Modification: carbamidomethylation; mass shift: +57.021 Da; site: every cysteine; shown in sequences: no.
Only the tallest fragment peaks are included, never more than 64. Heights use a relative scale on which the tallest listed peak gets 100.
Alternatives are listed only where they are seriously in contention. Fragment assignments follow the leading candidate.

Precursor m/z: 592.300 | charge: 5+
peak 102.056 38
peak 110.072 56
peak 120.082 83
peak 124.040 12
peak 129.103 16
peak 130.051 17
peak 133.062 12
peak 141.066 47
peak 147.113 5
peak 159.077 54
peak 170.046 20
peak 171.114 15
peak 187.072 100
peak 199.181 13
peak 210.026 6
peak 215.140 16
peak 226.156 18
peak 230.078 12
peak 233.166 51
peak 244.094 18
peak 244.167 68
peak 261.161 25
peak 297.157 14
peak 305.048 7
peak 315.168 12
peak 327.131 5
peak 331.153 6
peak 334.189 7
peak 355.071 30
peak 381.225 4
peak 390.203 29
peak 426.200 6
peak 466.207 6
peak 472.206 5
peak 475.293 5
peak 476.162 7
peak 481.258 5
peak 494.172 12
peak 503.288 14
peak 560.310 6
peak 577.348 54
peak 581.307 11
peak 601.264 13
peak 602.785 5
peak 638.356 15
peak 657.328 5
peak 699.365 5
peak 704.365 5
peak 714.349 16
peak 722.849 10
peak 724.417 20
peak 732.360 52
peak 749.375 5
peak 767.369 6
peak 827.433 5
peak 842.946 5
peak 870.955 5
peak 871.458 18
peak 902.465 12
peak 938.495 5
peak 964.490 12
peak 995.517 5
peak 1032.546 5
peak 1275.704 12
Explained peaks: y1 +K (147.113), y2 +P (244.167), y3 +H (381.225), y5 +PV (577.348), y6 +F (724.417), y11 (1275.704), y11++ (638.356), y16++ (870.955), b2 +FL (261.161), b3 +E (390.203), b4 +L (503.288), b5 +G (560.310), b7 +N(+0.98)G (732.360), b9 +LG (902.465), y1-H2O (129.103), y2-H2O (226.156), b6-H2O (657.328), b7-H2O (714.349), b8-H2O (827.433), a2 (233.166), a4 (475.293), a7 (704.365), internal GE-CO (159.077), internal LG (171.114), internal GE (187.072), internal GN(+0.98)G (230.078), internal GEG (244.094), internal PVH (334.189), internal HFPV (481.258), internal PLGFHF (699.365), imm E (102.056), imm H (110.072), imm F (120.082)
Candidate peptides: {"FLELGN(+0.98)GLGEGEGPSSHPLGFHFPVHPK": "fairly confident, 90%"}
Modifications: deamidation on N6; Calculated monoisotopic mass: 2956.4508 Da; Bonds covered: 13 of 27; From protein: Zinc finger protein 316 (ZNF316, A6NFI3); Protein positions: 578-605; Taxon: Homo sapiens; Residues whose order the peaks leave open: F1-L2, N6-G7, L8-G9, E10-E12, G13-H17, P18-H22, P24-V25

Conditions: The origin of the sample is Homo sapiens. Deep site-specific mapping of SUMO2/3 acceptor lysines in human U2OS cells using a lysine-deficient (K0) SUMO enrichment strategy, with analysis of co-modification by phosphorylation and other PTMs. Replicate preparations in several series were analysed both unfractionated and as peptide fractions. Conditions of this sample: strain: U2OS; material: cells; method: Q Exactive HF; fraction: F2. Protease for the digest: trypsin. Fragmentation was done with HCD.